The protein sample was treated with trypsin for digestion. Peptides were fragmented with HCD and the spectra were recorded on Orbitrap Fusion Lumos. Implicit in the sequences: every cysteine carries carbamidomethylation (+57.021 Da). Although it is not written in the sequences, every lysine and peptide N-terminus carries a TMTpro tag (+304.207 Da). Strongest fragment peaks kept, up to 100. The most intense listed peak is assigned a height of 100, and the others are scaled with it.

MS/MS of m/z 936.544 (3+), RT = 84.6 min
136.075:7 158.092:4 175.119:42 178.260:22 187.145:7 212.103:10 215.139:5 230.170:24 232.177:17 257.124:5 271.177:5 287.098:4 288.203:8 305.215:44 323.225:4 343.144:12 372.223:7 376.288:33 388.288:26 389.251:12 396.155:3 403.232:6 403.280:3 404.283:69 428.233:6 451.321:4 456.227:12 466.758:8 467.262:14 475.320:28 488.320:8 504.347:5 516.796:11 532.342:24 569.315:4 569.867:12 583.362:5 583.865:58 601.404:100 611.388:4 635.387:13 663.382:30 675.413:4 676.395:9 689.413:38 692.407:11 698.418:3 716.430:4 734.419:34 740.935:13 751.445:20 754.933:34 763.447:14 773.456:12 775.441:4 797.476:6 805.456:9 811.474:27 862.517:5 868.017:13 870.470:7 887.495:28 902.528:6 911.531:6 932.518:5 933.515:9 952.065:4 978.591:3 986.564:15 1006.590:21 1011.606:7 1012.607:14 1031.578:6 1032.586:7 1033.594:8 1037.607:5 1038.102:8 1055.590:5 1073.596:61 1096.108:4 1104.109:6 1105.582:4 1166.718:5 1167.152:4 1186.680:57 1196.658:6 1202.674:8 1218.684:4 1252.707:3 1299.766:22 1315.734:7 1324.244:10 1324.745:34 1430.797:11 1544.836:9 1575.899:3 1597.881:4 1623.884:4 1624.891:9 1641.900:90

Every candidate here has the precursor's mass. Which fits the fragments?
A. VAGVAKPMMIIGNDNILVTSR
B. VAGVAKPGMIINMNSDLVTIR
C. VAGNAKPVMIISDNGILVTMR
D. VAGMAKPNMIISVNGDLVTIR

Answer D: VAGMAKPNMIISVNGDLVTIR.

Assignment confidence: firm
Peak assignments: 601.404 (y5), 1641.900 (y15), 404.283 (b1), 1073.596 (y10), 583.865 (b6++), 1186.680 (y11), 305.215 (cleaved tag), 175.119 (y1), 689.413 (b8++), 734.419 (b5), 754.933 (b9++), 376.288 (a1), 663.382 (b4), 475.320 (b2), 887.495 (y8), 811.474 (b10++), 532.342 (b3), 1299.766 (y12), 986.564 (y9), 635.387 (a4), 868.017 (b11++), 773.456 (y7), 389.251 (y3), 343.144 (internal PNM), 456.227 (internal PNMI), 692.407 (internal GMAK), 1430.797 (y13), 212.103 (internal PN), 1544.836 (y14), 288.203 (y2), 488.320 (y4), 1202.674 (y20++), 1038.102 (y16++ isotope), 187.145 (internal TI-CO), 870.470 (y8-NH3), 372.223 (y3-NH3), 902.528 (b12-H2O++), 1104.109 (b16++), 911.531 (b12++), 1037.607 (y16++), 1055.590 (y10-H2O), 1166.718 (b6), 504.347 (a3), 271.177 (y2-NH3), 215.139 (internal TI), 952.065 (b13-H2O++), 287.098 (internal NGD), 158.092 (y1-NH3), 716.430 (y6), 1167.152 (y19++), 775.441 (internal KPNM), 1623.884 (y15-H2O), 569.315 (internal PNMII), 698.418 (y6-H2O)